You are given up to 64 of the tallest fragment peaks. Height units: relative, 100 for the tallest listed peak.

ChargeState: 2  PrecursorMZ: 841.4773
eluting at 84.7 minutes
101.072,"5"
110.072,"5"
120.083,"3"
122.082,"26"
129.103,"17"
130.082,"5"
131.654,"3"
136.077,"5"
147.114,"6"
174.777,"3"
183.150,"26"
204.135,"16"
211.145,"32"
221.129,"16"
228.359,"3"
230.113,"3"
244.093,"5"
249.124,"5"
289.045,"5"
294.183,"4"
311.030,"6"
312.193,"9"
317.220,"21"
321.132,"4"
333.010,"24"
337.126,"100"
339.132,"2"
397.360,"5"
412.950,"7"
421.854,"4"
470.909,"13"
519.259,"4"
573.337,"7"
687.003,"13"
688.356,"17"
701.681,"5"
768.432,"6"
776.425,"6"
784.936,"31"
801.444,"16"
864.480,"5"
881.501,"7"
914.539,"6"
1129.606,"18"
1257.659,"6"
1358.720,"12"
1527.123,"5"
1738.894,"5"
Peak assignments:
  211.145 b2
  784.936 y14^2
  183.150 a2
  317.220 y3
  1129.606 y10
  688.356 y6
  129.103 y1-H2O
  204.135 y2
  801.444 y7
  1358.720 y12
  312.193 internal PLT
  881.501 b8
  573.337 y5
  768.432 b7
  776.425 y14-NH3^2
  1257.659 y11
  147.114 y1
  914.539 y8
  101.072 Imm-Q
  864.480 b8-NH3
  244.093 internal DQ
  294.183 internal PLT-H2O
  230.113 internal TQ
Ranking: {"IPLTQNTIIDQQLGK": "almost certain"}
PTMs: none; Formula: C74H128N20O24; Precursor error: -0.6 ppm; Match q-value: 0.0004; From protein: 60S ribosomal protein L7 (GSPATT00015986001, A0DDM8); Protein positions: 167-181; Taxon: Paramecium tetraurelia; Measured neutral mass: 1680.940 Da

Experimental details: Taxon: Paramecium tetraurelia. Sample details: material: whole-cell extract; time: beginning of sexual cycle (meiosis); medium: WGP medium, then starved; extract: anti-FLAG immunoprecipitate. The peptides result from digestion with trypsin. Spectra from Q Exactive.